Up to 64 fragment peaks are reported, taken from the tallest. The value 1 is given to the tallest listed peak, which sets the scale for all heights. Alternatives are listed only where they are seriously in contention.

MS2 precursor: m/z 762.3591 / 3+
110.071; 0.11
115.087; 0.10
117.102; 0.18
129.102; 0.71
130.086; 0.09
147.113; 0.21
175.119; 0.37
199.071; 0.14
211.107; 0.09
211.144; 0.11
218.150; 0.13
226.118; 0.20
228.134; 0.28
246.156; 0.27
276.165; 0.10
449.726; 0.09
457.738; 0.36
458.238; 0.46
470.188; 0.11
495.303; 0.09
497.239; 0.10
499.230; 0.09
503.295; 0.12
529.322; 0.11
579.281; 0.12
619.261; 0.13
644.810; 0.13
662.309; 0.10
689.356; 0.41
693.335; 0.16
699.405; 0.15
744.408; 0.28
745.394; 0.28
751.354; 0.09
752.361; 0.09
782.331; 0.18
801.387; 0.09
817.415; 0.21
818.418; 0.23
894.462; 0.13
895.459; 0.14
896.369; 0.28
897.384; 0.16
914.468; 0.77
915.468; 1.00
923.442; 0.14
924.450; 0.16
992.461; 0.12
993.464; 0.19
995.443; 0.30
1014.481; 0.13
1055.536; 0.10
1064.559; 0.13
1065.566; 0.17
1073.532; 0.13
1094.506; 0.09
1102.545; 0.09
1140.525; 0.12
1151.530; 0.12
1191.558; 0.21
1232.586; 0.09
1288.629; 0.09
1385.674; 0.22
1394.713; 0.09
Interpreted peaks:
175.119: y1
995.443: y8
896.369: y7
228.134: b2
246.156: y2
1385.674: y12
1191.558: b11
782.331: y6
693.335: y12++
644.810: y11++
619.261: y5
1094.506: b10
752.361: b14++
1288.629: y11
211.107: b2-NH3
499.230: b9++
Peptide: VQENDGKEPPPVVNYEEDAR
Probability: 99%
Modified residues: none
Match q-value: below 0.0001
Organism: Mus musculus
Stretches of unproven order: V1-Q2, E3-E8, E16-D18
Looks chimeric with: LPAPQEDTASEAGTPQGEVQTR [z=3] - b2 211.144, y2 276.165, y4 503.295, y6 689.356, y7 817.415, y8 914.468, b9 923.442

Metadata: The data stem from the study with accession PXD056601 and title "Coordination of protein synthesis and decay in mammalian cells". The biological source of the sample is Mus musculus. The sample was digested using trypsin. Instrument and fragmentation method: Orbitrap Exploris 480, HCD.